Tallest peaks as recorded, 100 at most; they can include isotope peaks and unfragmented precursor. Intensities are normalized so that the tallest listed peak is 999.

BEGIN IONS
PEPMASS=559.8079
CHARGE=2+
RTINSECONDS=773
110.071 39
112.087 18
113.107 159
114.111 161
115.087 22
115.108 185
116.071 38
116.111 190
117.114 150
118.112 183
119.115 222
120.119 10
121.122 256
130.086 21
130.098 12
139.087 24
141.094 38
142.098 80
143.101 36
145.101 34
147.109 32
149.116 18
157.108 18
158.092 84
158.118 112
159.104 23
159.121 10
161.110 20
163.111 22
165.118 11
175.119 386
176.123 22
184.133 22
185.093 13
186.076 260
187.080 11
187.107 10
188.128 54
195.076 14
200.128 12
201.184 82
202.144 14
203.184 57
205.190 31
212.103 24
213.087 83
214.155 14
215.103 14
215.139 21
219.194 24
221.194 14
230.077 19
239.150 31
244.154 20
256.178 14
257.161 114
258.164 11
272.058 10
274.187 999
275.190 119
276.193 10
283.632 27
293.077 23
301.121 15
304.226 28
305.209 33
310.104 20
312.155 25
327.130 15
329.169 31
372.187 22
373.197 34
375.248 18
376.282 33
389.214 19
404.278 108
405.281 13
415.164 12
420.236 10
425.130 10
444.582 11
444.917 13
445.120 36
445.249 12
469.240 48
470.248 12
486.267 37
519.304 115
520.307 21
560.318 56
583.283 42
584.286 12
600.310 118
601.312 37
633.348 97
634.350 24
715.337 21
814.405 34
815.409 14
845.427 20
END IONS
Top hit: (+304.21)-VDNPDVR
Match confidence: 99%
Chemical formula: C40[13C]7H79N14[15N]O16
Matched intensity: 72%
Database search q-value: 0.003
Order not shown by the fragments: none
Interpreted peaks:
274.187  y2
175.119  y1
121.122  reporter
119.115  reporter
116.111  reporter
115.108  reporter
118.112  reporter
114.111  reporter
113.107  reporter
117.114  reporter
275.190  y2 isotope
600.310  y5
519.304  b2
257.161  y2-NH3
404.278  b1
633.348  b3
158.092  y1-NH3
213.087  internal-PD
469.240  y4-NH3
583.283  y5-NH3
601.312  y5 isotope
486.267  y4
305.209  cleaved tag
376.282  a1
312.155  internal-PDV
212.103  internal-NP
634.350  b3 isotope
176.123  y1 isotope
372.187  y3-NH3
715.337  y6
520.307  b2 isotope
845.427  b5
230.077  internal-DN
389.214  y3
112.087  Imm-R-NH3
157.108  y1-H2O
327.130  internal-DNP
215.103  internal-DV
256.178  y2-H2O
405.281  b1 isotope
185.093  internal-PD-CO
584.286  y5-NH3 isotope
470.248  y4-NH3 isotope
258.164  y2-NH3 isotope
120.119  reporter
187.107  internal-DV-CO
276.193  y2 2nd isotope

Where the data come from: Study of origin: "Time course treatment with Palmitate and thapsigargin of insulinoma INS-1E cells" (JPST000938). Species: Rattus rattus. Sample details: material: INS-1E insulinoma cells; strain: INS-1E. Proteins were proteolysed with trypsin. Instrument used: LTQ Orbitrap Velos. Fragmentation used: HCD.